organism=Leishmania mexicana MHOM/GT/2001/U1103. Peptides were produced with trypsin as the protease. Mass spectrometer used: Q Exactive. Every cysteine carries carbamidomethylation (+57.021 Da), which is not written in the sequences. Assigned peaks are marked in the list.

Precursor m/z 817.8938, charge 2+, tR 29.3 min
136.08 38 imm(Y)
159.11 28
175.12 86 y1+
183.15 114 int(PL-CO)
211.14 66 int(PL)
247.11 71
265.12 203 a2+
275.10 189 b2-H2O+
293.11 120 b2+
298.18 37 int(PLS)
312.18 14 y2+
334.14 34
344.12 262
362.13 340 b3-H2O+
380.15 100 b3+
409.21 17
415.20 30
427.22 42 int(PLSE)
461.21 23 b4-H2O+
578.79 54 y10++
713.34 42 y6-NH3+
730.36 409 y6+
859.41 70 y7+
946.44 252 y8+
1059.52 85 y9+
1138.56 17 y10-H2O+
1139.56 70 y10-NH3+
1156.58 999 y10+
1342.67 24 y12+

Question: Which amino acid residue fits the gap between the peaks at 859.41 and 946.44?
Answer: The gap comes to 87.03. The residue that fits is serine (S), residue mass 87.03.

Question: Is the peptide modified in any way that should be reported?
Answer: No, there is none to report.

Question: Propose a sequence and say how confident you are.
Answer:
* EYSVPLSEPSYAHR	0.99